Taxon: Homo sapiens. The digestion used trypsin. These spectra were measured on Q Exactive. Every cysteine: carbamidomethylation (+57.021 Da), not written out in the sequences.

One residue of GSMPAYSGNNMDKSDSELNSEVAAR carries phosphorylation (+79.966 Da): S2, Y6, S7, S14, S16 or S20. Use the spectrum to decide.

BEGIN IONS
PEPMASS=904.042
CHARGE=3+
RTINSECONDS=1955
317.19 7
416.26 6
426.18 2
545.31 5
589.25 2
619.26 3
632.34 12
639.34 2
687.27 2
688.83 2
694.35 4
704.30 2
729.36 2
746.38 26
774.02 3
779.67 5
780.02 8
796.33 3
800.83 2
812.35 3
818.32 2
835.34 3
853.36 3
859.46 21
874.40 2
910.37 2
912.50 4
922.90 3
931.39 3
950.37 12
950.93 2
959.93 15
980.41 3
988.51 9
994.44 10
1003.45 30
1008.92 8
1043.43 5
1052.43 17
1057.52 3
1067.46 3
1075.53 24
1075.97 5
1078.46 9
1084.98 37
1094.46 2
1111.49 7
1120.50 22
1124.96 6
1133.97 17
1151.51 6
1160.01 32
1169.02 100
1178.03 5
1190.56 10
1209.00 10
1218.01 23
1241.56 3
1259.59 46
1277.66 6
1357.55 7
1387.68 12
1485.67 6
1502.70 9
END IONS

The site of modification is S14; the peptide is GSMPAYSGNNMDKS(+79.97)DSELNSEVAAR. Placement on S14 fits y10 at 1075.53 and y11 at 1190.56; placement on S16 does not. Take y7 at 746.38, y8 at 859.46 and y10 at 1075.53: this evidence fits S14 and not S20. The site that agrees with y18++ at 1008.92, y12 at 1357.55 and y13 at 1485.67 is S14 and not S7.

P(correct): 95%
Identified fragments:
y22-H3PO4++	1169.02
y12-H3PO4	1259.59
y20-H3PO4++	1084.98
y19-H3PO4++	1003.45
y7	746.38
y10	1075.53
y22++	1218.01
y21-H3PO4++	1120.50
y8	859.46
y20++	1133.97
y19++	1052.43
y18-H3PO4++	959.93
y6	632.34
y13-H3PO4	1387.68
y11	1190.56
y22-H2O++	1209.00
y9	988.51
y14-H3PO4	1502.70
y18++	1008.92
y12	1357.55
y3	317.19
y13	1485.67
y4	416.26
y20-H2O++	1124.96
y19-H2O++	1043.43
y5	545.31
y13-H3PO4++	694.35
y22+++	812.35
y10-H2O	1057.52
y17++	980.41
y7-NH3	729.36
b6-H2O	589.25
b5-H2O	426.18
y16-H3PO4++	874.40